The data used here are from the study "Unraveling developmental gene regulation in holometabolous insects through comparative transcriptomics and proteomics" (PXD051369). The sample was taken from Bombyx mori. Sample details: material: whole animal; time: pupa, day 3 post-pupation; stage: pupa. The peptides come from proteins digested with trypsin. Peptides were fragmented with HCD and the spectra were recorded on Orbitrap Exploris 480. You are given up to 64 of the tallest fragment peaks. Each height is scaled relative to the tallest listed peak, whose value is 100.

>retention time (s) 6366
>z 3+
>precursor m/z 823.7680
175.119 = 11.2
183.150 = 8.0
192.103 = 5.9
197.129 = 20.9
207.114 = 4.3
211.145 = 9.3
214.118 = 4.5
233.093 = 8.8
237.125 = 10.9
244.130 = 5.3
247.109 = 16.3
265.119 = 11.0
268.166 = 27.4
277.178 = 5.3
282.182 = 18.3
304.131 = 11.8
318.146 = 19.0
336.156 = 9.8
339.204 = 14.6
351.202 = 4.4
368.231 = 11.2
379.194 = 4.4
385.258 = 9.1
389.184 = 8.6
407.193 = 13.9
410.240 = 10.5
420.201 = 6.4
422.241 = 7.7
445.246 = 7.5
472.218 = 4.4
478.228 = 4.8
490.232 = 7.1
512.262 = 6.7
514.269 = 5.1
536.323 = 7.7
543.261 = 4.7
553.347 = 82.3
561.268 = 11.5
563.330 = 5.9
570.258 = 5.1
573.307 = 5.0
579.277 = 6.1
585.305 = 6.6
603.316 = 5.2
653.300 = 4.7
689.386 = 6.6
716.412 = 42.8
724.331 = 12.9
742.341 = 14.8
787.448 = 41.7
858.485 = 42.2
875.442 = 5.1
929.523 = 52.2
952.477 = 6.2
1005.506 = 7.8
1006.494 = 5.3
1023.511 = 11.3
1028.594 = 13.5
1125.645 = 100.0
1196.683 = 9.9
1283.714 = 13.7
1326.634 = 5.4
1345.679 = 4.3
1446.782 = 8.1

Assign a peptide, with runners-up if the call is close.
YTAAYTAPLAYSAPVAAAYPAPLR (99%)

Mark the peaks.
y11 at 1125.645; y5 at 553.347; y9 at 929.523; y6 at 716.412; y8 at 858.485; y7 at 787.448; int APV at 268.166; int PV at 197.129; b3-H2O at 318.146; int APL at 282.182; b2-H2O at 247.109; b7 at 742.341; int APVA at 339.204; b4 at 407.193; y13 at 1283.714; y10 at 1028.594; b7-H2O at 724.331; b10 at 1023.511; y1 at 175.119; y3-NH3 at 368.231; b2 at 265.119; a2 at 237.125; int PVAAA at 410.240; y12 at 1196.683; b3 at 336.156; int PL at 211.145; y3 at 385.258; b4-H2O at 389.184; y14 at 1446.782; int PL-CO at 183.150; b10-H2O at 1005.506; y5-NH3 at 536.323; int PLAY at 445.246; b9 at 952.477; y11^2+ at 563.330; b13-H2O at 1326.634; int TAA at 244.130; y5^2+ at 277.178; int PLAYSA at 603.316; b5 at 570.258; int PVAAAY at 573.307; b6-H2O at 653.300; int AAA at 214.118

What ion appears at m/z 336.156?
m/z: 336.156 | Ion: b3 | Description: the first 3 residues (YTA), charge 1+

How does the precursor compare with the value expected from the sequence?
Theoretical m/z 823.7653; mass error +3.3 ppm.